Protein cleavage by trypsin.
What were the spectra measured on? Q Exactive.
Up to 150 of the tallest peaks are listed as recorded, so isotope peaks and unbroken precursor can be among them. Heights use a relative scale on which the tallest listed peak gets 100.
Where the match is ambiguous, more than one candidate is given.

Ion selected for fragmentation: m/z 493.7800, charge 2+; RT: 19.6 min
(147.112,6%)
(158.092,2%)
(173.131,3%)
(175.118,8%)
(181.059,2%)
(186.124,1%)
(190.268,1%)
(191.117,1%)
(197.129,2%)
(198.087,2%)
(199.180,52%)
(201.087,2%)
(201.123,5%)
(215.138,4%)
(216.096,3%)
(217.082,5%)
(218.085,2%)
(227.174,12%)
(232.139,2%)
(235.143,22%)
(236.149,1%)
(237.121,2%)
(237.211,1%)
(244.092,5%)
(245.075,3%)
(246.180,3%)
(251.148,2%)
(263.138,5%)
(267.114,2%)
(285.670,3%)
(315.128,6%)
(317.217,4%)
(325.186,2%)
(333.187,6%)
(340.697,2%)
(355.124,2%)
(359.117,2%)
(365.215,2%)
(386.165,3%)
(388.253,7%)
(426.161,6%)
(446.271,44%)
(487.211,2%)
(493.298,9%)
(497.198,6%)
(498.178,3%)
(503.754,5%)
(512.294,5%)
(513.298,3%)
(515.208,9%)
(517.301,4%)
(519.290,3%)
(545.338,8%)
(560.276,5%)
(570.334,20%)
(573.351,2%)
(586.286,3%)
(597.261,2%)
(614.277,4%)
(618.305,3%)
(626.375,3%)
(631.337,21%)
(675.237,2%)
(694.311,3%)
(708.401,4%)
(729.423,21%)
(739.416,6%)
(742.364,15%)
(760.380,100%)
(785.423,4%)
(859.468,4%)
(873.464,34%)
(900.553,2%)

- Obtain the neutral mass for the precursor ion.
  From (m/z − 1.00728) × 2 we get 985.545 Da.

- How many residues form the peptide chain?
  Residues: 9.

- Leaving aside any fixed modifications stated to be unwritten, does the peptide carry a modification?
  None to report.

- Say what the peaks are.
  147.112	y1 +K
246.180	y2 +V
317.217	y3 +A
388.253	y4 +A
517.301	y5 +E
631.337	y6 +N
760.380	y7 +E
873.464	y8 +I
227.174	b2 +II
742.364	y7-H2O
199.180	a2
201.087	EA internal
216.096	EN-CO internal
244.092	EN internal
315.128	NEA internal
386.165	NEAA internal

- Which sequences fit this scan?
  {"IIENEAAVK": 0.99}

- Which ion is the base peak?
  The peak at m/z 760.380 is y7: the last 7 residues (ENEAAVK), charge 1+.

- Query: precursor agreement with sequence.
  The calculated m/z is 493.7795, so the error is +1.0 ppm.

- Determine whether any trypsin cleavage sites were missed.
  None present.

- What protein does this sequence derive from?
  SNF1-related protein kinase catalytic subunit alpha KIN10 (KIN10, Q38997), residues 457 to 465 (shared; other genes: 3).